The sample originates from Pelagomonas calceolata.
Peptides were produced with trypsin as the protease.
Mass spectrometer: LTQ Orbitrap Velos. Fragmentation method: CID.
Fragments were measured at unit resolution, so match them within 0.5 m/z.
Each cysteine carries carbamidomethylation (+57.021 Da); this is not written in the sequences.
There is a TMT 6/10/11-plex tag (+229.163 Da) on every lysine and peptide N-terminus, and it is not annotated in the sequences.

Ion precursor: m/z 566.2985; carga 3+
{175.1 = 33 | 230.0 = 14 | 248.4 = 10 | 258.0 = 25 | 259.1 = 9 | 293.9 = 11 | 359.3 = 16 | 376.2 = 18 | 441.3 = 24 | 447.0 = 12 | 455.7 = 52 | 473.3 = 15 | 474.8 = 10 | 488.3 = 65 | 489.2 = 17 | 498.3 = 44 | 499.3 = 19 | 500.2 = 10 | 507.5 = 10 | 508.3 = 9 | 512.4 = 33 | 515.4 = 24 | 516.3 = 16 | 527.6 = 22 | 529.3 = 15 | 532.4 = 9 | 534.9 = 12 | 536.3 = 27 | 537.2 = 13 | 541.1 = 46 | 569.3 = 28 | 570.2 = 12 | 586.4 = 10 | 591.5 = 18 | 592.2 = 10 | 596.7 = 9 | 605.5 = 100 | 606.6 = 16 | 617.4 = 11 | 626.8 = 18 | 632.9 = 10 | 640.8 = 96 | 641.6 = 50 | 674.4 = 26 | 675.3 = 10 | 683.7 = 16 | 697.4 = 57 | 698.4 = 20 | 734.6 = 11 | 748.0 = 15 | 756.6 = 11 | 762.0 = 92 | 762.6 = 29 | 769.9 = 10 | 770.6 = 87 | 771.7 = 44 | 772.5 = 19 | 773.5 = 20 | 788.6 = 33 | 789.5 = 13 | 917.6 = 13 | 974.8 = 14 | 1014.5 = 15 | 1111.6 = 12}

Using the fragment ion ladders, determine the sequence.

With m/z 566.2985 and charge 3+, the precursor has a neutral mass of 1695.874 Da.

y series, C-terminal end first, starting from the mass of water plus a proton (19.018):
y1 175.1: +156.1 = R
y(n) 488.3: +313.2 = a gap (residues unknown)
y(n) 617.4: +129.1 = E
y(n) 674.4: +57.0 = G
y(n) 788.6: +114.2 = N
y(n) 1014.5: +225.9 = possibly E + P, or L/I + L/I
y(n) 1111.6: +97.1 = P
From the final y ion to the whole peptide (MH+): 585.3 = a gap (residues unknown)

From a start of one proton (1.007), the b ions read from the N-terminal end:
b1 359.3: +358.3 = E with the terminal +229.16
b2 515.4: +156.1 = R
b3 586.4: +71.0 = A

So far the sequence reads ERAP(225.9 Da)NGE(313.2 Da)R, with masses in place of the unread parts.

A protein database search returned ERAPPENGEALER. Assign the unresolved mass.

225.9 = PE (calculated 226.095)
313.2 = ALE (calculated 313.164)
The peptide's calculated mass is 1695.874 Da.

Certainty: very strong, 99%
Ions assigned:
* 175.1 = y(1)
* 488.3 = y(4)
* 617.4 = y(5)
* 674.4 = y(6)
* 788.6 = y(7)
* 1014.5 = y(9)
* 1111.6 = y(10)
* 359.3 = b(1)
* 515.4 = b(2)
* 586.4 = b(3)
* 293.9 = b(3)(2+)
* 455.7 = b(6)(2+)
* 512.4 = b(7)(2+)
* 541.1 = b(8)(2+)
* 605.5 = b(9)(2+)
* 640.8 = b(10)(2+)
* 697.4 = b(11)(2+)
* 762.0 = b(12)(2+)
* 569.3 = b(3)-NH3
* 489.2 = y(4) M+1
* 570.2 = b(3)-NH3 M+1
* 675.3 = y(6) M+1
* 789.5 = y(7) M+1